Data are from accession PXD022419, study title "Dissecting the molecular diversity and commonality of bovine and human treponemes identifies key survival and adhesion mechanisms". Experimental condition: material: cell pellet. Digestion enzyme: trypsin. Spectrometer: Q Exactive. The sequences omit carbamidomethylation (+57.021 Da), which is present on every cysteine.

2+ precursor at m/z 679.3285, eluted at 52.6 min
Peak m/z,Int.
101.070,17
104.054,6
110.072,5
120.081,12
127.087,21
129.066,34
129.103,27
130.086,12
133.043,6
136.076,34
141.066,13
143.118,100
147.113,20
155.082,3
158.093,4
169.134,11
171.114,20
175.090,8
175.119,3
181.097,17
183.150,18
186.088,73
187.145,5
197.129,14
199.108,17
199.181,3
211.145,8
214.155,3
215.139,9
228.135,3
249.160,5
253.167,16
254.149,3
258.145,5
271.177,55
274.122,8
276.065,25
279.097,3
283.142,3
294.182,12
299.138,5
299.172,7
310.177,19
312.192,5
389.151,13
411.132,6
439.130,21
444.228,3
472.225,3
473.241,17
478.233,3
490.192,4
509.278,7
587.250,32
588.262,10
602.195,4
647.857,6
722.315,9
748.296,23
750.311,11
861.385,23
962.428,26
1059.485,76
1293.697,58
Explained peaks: 147.113 [y(1)], 310.177 [y(2)], 473.241 [y(3)], 588.262 [y(4)], 748.296 [y(5)], 861.385 [y(6)], 962.428 [y(7)], 1059.485 [y(8)], 129.066 [b(2)], 186.088 [b(3)], 299.172 [b(4)], 129.103 [y(1)-H2O], 130.086 [y(1)-NH3], 101.070 [a(2)], 158.093 [a(3)], 271.177 [a(4)], 294.182 [internal IPT-H2O], 312.192 [internal IPT], 389.151 [internal LCD], 439.130 [internal CDY], 472.225 [internal PTLC], 587.250 [internal PTLCD], 602.195 [internal CDYY], 750.311 [internal PTLCDY], 133.043 [C(cam) immonium], 136.076 [Y immonium]
Call: GAGIPTLCDYYK
Confidence: 99%
Formula: C61H92N14O19S | Calculated monoisotopic mass: 1356.6384 Da | Bonds covered: 10 of 11 | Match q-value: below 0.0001 | Source protein: Cof-like hydrolase (FUT82_11570, A0A0B7GVP6) | Stretches of unproven order: G1-A2